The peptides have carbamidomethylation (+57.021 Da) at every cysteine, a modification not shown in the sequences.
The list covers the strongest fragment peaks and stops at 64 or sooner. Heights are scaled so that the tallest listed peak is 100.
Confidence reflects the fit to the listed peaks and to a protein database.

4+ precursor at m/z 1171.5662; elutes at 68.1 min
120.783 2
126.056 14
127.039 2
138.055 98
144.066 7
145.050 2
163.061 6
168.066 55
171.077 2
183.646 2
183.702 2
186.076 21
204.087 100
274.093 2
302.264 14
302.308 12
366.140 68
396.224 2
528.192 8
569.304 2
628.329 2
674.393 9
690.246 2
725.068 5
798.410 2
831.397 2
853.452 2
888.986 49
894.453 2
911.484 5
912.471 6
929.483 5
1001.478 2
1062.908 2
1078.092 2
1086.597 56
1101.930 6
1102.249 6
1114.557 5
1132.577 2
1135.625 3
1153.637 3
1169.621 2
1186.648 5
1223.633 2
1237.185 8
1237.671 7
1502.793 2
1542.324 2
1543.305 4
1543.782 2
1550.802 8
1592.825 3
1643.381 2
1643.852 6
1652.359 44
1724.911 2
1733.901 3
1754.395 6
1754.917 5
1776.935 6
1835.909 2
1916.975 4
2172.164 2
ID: no reliable match
Observed mass: 4682.236 Da

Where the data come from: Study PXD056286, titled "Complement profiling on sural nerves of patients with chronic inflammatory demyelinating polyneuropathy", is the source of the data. Taxon: Homo sapiens. Conditions of this sample: material: sural nerve. Cleavage enzyme: trypsin. Peptides were fragmented with HCD and the spectra were recorded on Q Exactive HF.